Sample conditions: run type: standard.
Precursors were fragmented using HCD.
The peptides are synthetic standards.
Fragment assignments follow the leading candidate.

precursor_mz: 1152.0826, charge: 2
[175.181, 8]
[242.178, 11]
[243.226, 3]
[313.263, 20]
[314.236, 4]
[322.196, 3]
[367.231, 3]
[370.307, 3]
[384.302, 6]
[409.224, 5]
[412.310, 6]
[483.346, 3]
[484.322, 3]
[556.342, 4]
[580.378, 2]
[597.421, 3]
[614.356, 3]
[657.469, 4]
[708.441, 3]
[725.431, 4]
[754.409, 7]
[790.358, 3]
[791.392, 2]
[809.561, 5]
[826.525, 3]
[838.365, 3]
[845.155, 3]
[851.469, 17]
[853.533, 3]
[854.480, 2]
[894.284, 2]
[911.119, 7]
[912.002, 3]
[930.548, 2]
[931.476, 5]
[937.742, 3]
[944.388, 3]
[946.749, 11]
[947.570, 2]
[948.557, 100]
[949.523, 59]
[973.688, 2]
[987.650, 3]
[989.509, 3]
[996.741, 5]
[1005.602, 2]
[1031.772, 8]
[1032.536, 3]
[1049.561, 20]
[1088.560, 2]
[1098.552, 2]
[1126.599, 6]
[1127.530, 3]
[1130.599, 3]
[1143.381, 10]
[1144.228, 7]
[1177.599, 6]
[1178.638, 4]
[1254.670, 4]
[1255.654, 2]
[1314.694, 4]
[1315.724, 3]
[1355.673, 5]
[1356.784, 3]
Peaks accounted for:
m/z 409.224: y(3)
m/z 931.476: y(8)-NH3
m/z 989.509: b(9)
m/z 1049.561: y(9)
m/z 1177.599: y(10)
m/z 1355.673: b(12)
Assignment: LQAVANQTYHQTPPPTFSFR, high
PTMs: none; Calculated monoisotopic mass: 2302.1495 Da; Precursor mass error: +0.5 ppm; Intensity explained: 10%; Cleavages seen: 5 of 19; Neutral mass: 2302.151 Da; Order not fixed by the main ion series: L1-Y9, P13-F17, S18-R20